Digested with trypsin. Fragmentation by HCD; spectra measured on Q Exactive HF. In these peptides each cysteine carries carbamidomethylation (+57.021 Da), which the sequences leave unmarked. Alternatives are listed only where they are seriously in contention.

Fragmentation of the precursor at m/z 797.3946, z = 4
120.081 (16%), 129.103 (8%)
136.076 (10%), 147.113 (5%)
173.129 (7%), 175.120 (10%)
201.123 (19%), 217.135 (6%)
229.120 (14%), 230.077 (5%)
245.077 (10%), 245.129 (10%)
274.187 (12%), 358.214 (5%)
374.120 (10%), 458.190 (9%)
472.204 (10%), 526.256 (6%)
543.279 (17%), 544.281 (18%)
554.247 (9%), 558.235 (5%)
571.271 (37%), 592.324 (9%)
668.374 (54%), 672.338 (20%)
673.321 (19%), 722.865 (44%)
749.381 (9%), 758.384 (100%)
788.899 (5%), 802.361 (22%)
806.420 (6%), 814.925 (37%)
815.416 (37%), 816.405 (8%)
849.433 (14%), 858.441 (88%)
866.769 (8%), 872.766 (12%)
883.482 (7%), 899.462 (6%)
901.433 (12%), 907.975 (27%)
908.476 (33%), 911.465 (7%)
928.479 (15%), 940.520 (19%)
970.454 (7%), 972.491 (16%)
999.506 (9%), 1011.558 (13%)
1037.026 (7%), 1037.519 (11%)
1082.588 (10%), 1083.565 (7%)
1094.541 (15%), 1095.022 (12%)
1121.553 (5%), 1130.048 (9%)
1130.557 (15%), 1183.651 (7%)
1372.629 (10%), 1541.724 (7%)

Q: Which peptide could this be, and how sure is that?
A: VEDNLPFLADEEVSIATCTAAGSKPPAEVR 99%

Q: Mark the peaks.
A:
imm F	120.081
y_1	175.120
a_2	201.123
int. PF-28	217.135
b_2	229.120
int. DN	230.077
int. ED	245.077
int. PF	245.129
y_2	274.187
int. LPF	358.214
int. DEE	374.120
b_4	458.190
int. EDNL	472.204
a_5	543.279
b_5-17	554.247
b_5	571.271
y_12^2+	592.324
y_6	668.374
y_13^2+	672.338
int. PFLADE	673.321
y_14^2+	722.865
y_15-18^2+	749.381
y_15^2+	758.384
y_16-17^2+	806.420
y_16^2+	814.925
y_17-18^2+	849.433
y_17^2+	858.441
y_25^3+	872.766
y_18-17^2+	899.462
y_18^2+	907.975
y_18^2+ 13C	908.476
b_8	928.479
y_9	940.520
y_19^2+	972.491
b_9	999.506
y_10	1011.558
y_20^2+	1037.026
y_20^2+ 13C	1037.519
y_11	1082.588
y_21^2+	1094.541
y_22^2+	1130.048
y_22^2+ 13C	1130.557
y_12	1183.651
b_12	1372.629

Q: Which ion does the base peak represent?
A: m/z 758.384 corresponds to y_15^2+, i.e. the last 15 residues (ATCTAAGSKPPAEVR), charge 2+.

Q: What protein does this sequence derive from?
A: Ig-like domain-containing protein (F2P81_021279, A0A6A4S5D1), residues 153 to 182 (not unique: other genes encoding it, 2).

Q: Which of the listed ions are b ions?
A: b2, b4, b5, b8, b9 and b12.

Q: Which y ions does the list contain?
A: y1, y2, y6, y9, y10, y11, y12, y13, y14, y15, y16, y17, y18, y19, y20, y21, y22 and y25.